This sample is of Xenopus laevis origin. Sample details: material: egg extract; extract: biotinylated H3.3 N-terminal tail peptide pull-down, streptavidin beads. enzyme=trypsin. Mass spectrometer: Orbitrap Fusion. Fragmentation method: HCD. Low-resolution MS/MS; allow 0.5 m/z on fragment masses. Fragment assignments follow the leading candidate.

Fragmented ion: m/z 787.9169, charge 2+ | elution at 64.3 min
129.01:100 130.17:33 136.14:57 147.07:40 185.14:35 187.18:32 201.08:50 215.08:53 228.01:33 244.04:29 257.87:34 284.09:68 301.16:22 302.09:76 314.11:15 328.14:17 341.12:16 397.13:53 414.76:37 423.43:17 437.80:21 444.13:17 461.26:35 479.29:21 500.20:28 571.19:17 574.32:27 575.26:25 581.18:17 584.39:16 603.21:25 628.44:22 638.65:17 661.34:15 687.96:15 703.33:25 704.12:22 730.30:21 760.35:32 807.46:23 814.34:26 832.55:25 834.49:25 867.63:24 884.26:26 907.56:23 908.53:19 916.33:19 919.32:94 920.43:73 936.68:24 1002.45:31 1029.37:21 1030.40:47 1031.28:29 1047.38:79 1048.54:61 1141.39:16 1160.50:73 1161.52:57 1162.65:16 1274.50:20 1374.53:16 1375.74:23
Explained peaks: 147.07 -> y1 +K, 461.26 -> y4 +NSL, 574.32 -> y5 +L, 703.33 -> y6 +E, 832.55 -> y7 +E, 919.32 -> y8 +S, 1047.38 -> y9 +Q, 1160.50 -> y10 +L, 1374.53 -> y12 +TL, 687.96 -> y12 2+, 201.08 -> b2 +AE, 302.09 -> b3 +T, 129.01 -> y1-H2O, 444.13 -> y4-NH3, 814.34 -> y7-H2O, 1029.37 -> y9-H2O, 284.09 -> b3-H2O, 397.13 -> b4-H2O, 500.20 -> a5, 628.44 -> a6 or y11-H2O 2+, 1048.54 -> y9 isotope, 1161.52 -> y10 isotope
Leading candidate: AETLLQSEELNSLK, near certain, 99%
Mods: none
Elemental formula: C67H115N17O26
Calculated mass: 1573.8199 Da
Share of listed intensity explained: 47%
Backbone bonds with an ion: 10 of 13
Protein match: Nuclear pore complex protein Nup133 (XELAEV_18018579mg, A0A974DD84)